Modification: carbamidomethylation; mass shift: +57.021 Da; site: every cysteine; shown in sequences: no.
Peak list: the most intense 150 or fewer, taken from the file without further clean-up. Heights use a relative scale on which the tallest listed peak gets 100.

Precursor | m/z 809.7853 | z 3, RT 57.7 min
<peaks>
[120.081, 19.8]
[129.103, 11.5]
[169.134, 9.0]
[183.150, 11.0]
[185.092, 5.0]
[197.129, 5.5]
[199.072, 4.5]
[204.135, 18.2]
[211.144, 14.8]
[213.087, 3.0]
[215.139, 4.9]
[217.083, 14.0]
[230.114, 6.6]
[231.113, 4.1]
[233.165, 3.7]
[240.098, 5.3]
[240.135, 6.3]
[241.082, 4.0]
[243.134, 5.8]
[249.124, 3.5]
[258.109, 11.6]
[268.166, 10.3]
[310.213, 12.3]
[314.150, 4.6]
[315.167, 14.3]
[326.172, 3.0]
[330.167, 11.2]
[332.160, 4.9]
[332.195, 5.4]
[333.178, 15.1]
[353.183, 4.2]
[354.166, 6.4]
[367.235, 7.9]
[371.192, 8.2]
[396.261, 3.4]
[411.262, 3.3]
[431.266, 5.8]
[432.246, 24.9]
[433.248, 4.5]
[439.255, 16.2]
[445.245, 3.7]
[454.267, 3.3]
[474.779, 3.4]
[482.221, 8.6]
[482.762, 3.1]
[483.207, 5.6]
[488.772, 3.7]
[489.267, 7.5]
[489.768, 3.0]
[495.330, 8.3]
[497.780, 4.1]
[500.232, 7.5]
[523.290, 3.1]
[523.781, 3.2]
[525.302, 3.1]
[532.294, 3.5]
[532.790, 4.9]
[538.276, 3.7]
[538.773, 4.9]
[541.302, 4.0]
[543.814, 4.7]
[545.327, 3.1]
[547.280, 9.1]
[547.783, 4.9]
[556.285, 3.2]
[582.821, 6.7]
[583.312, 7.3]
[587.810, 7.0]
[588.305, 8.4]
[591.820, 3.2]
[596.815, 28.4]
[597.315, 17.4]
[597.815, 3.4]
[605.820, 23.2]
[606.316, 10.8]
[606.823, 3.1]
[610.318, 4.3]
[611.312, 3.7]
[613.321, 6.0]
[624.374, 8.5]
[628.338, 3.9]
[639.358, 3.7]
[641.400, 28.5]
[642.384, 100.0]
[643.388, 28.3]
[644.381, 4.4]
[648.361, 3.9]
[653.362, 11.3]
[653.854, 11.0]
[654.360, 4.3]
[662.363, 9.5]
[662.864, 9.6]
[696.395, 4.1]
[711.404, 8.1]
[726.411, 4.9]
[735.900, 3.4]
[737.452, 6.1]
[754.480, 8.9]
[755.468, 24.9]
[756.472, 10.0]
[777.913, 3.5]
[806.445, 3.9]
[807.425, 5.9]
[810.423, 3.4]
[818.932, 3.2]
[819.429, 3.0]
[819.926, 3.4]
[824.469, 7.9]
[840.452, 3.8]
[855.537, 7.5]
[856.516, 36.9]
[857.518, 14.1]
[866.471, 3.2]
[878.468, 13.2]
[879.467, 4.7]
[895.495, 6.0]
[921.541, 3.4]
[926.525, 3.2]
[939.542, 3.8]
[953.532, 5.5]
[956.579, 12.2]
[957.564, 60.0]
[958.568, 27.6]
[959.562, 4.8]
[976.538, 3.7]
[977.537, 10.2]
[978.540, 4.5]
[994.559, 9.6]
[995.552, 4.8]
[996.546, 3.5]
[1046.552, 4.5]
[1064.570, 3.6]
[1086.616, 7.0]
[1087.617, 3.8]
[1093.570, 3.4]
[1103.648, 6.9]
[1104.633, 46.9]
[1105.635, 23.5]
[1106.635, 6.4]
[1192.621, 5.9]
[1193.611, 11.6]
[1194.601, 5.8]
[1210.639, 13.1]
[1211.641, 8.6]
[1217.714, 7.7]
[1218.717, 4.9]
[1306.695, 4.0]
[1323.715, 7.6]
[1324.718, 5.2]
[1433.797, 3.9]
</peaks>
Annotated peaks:
- 204.135: y2+ +GK
- 333.178: y3+ +Q(deam)
- 432.246: y4+ +V
- 545.327: y5+ +I
- 642.384: y6+ +P
- 755.468: y7+ +L
- 856.516: y8+ +T
- 957.564: y9+ +T
- 1104.633: y10+ +F
- 1217.714: y11+ +L
- 1433.797: y13+ +SE
- 258.109: b2+ +QE
- 371.192: b3+ +I
- 500.232: b4+ +E
- 628.338: b5+ +K
- 895.495: b8+ +PVA
- 994.559: b9+ +V
- 497.780: b9++
- 541.302: b10++ +S
- 1210.639: b11+ +E
- 605.820: b11++
- 1323.715: b12+ +L
- 662.363: b12++
- 735.900: b13++ +F
- 129.103: y1-H2O+
- 315.167: y3-H2O+
- 1086.616: y10-H2O+
- 543.814: y10-H2O++
- 240.098: b2-H2O+
- 241.082: b2-NH3+
- 353.183: b3-H2O+
- 354.166: b3-NH3+
- 482.221: b4-H2O+
- 483.207: b4-NH3+
- 610.318: b5-H2O+
- 806.445: b7-H2O+
- 807.425: b7-NH3+
- 878.468: b8-NH3+
- 977.537: b9-NH3+
- 489.267: b9-NH3++
- 1064.570: b10-NH3+
- 532.294: b10-H2O++
- 532.790: b10-NH3++
- 1192.621: b11-H2O+
- 1193.611: b11-NH3+
- 596.815: b11-H2O++
- 1306.695: b12-NH3+
- 653.362: b12-H2O++
- 653.854: b12-NH3++
- 777.913: b14-NH3++
- 230.114: a2+
- 169.134: PV-CO internal
- 183.150: LP-CO internal
- 197.129: PV internal
- 199.072: SE-H2O internal
- 211.144: LP internal
- 215.139: TL internal
- 217.083: SE internal
- 231.113: FT-H2O internal
- 243.134: EI internal
- 249.124: FT internal
- 268.166: PVA internal
- 310.213: PIV internal
- 330.167: SEL internal
- 367.235: PVAV internal
- 396.261: KPVA internal
- 439.255: PIVQ(deam) internal
- 454.267: EKPV internal
- 583.312: PVAVSE internal
- 120.081: immonium F
- 433.248: y4+ isotope
- 489.768: b9-NH3++ isotope
- 597.315: b11-H2O++ isotope
- 597.815: b11-H2O++ 2nd isotope
- 606.316: b11++ isotope
- 606.823: b11++ 2nd isotope
- 643.388: y6+ isotope
- 654.360: b12-NH3++ isotope
- 662.864: b12++ isotope
- 756.472: y7+ isotope
- 857.518: y8+ isotope
- 879.467: b8-NH3+ isotope
- 958.568: y9+ isotope
- 978.540: b9-NH3+ isotope
- 1087.617: y10-H2O+ isotope
- 1105.635: y10+ isotope
- 1106.635: y10+ 2nd isotope
- 1211.641: b11+ isotope
- 1218.717: y11+ isotope
- 1324.718: b12+ isotope
Putative peptide: QEIEKPVAVSELFTTLPIVQ(deam)GK
Confidence in the match: very high, 99%
Modified residues: deamidation on Q20
Elemental formula: C111H183N25O35
Monoisotopic mass: 2426.3308 Da
Cleavages seen: 17 of 21
Source protein: Ribonuclease P protein subunit p30 (RPP30, P78346)
Position in protein: 46-67
Protein's organism: Homo sapiens
Residues whose order the peaks leave open: Q1-E2, P6-A8, G21-K22

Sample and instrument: Sample from Homo sapiens. Peptides were generated by digestion with trypsin. Fragmentation by HCD.